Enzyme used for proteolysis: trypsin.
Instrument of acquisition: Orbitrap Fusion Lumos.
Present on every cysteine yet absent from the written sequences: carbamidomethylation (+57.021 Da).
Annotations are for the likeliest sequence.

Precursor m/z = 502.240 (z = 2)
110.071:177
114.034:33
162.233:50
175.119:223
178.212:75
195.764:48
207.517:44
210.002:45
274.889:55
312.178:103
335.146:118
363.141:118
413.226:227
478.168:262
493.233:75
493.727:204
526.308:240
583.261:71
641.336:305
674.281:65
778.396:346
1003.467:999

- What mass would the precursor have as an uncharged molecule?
  In daltons, 1002.465, from (m/z − 1.00728) × 2.

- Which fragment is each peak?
  H immonium = 110.071; y_1 = 175.119; y_2 = 312.178; a_3 = 335.146; b_3 = 363.141; y_3 = 413.226; b_4 = 478.168; precursor-H2O 2+ = 493.233; precursor-NH3 2+ = 493.727; y_4 = 526.308; y_5 = 641.336; y_6 = 778.396; precursor = 1003.467

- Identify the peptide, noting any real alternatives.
  (-17.03)-QNHDLTHR - 0.99

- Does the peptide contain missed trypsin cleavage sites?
  No.

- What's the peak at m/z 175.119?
  The peak at m/z 175.119 is y_1: the last residue (R), charge 1+.

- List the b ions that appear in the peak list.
  b3 and b4.

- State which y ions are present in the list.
  y1, y2, y3, y4, y5 and y6.